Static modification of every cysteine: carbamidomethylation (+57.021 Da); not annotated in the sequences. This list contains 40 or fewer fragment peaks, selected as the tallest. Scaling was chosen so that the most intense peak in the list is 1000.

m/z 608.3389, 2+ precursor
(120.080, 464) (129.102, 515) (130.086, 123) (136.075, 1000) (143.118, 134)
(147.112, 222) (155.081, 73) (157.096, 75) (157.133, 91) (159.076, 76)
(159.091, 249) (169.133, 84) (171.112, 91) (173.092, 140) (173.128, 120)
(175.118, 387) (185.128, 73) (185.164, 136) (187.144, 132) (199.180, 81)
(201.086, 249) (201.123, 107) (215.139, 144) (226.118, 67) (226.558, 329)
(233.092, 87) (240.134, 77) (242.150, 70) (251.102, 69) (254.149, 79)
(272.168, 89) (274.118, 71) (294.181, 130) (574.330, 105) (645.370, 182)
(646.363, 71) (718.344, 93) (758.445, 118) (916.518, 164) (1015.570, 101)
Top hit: AEVGTLATGLAGR
Match confidence: 0.99
Modifications: none | Elemental formula: C51H90N16O18 | Backbone bonds with an ion: 6 of 12 | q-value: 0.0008 | Neutral mass: 1214.663 Da | Residues the ladder does not order: A1-E2, G4-T5, T8-G12
Fragment annotation: 175.12 = y1+, 201.09 = b2+, 645.37 = y7+, 916.52 = y10+, 173.09 = a2+, 758.45 = y8+, 574.33 = y6+, 1015.57 = y11+, 242.15 = internal GLA

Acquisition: The sample: material: tomb wall material. The enzyme used for digestion was trypsin. The peptides were measured on Orbitrap Exploris 480.